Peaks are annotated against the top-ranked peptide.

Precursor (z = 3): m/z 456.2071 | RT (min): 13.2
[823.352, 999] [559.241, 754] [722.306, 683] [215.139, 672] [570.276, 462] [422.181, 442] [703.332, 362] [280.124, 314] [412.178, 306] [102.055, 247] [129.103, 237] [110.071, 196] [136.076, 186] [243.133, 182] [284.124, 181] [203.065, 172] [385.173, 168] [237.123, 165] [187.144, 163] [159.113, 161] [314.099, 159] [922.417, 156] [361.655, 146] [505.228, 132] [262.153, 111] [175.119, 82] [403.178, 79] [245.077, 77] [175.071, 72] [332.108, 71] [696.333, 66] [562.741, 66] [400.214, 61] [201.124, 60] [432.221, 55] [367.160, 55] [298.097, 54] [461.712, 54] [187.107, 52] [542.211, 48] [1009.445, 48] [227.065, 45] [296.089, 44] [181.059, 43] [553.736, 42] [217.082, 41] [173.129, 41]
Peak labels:
823.352 y6
559.241 y4
722.306 y5
215.139 a2
422.181 y3
280.124 y4 2+
412.178 y6 2+
102.055 E immonium
110.071 H immonium
136.076 Y immonium
243.133 b2
203.065 int. DS
159.113 int. SV-CO
314.099 int. EDS-H2O
922.417 y7
361.655 y5 2+
505.228 y8 2+
262.153 y2
175.119 y1
403.178 y6-H2O 2+
245.077 int. ED
175.071 int. DS-CO
332.108 int. EDS
562.741 y9 2+
201.124 int. VT
298.097 int. HC(cam)
461.712 y7 2+
187.107 int. SV
542.211 y4-NH3
1009.445 y8
227.065 int. ED-H2O
553.736 y9-H2O 2+
217.082 int. ED-CO
173.129 int. VT-CO
Best candidate: LEDSVTYHC(cam)SR (99%)
Modified residues: carbamidomethylation on C9; Calculated mass: 1365.5983 Da; Precursor mass error: +0.8 ppm; Cleavages seen: 9 of 10; Protein's organism: Homo sapiens; Order not fixed by the main ion series: L1-E2

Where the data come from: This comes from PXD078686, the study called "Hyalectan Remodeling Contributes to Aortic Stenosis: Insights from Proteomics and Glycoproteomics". The origin of the sample is Homo sapiens. Human aortic valve leaflets from heart transplant donors (controls) and from patients with calcific aortic valve disease, the latter split into noncalcified and calcified regions, were profiled by extracellular matrix proteomics to study hyalectan remodelling. This dataset holds the guanidine hydrochloride (core matrisome) extracts. Recorded for this sample: material: aortic valve leaflet; extract: 4 M guanidine hydrochloride extract (core matrisome), deglycosylated. Enzymatic digestion was performed using trypsin. The measurements used Q Exactive HF as the mass spectrometer and HCD for fragmentation.